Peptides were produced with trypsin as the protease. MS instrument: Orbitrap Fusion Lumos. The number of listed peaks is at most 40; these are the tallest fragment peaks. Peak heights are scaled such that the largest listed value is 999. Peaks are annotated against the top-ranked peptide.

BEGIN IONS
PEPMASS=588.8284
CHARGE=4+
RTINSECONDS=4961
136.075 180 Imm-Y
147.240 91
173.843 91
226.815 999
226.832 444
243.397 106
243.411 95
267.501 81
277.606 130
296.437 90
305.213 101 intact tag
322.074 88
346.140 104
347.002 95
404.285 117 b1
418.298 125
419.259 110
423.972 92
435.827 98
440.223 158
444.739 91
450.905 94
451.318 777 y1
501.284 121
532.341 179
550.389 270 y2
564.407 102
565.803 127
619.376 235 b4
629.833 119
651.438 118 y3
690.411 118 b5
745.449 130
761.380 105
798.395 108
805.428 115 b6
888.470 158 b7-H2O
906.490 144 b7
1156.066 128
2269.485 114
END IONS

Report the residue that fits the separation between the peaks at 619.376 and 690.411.
The step is 71.035; alanine (A) has residue mass 71.037 and matches it.

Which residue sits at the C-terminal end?
Lysine, written K.

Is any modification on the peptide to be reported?
Yes, a TMTpro tag on the N-terminus and a TMTpro tag on K16.

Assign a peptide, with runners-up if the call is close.
[TMTpro]-VGGTADTIEQVYYTVK[TMTpro] 0.99

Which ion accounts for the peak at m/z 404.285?
It is b1 at m/z 404.285: the first residue (V), charge 1+.

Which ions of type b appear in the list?
b1, b4, b5, b6 and b7.

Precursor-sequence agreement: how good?
m/z calculated: 588.8290. Resulting error: -1.1 ppm.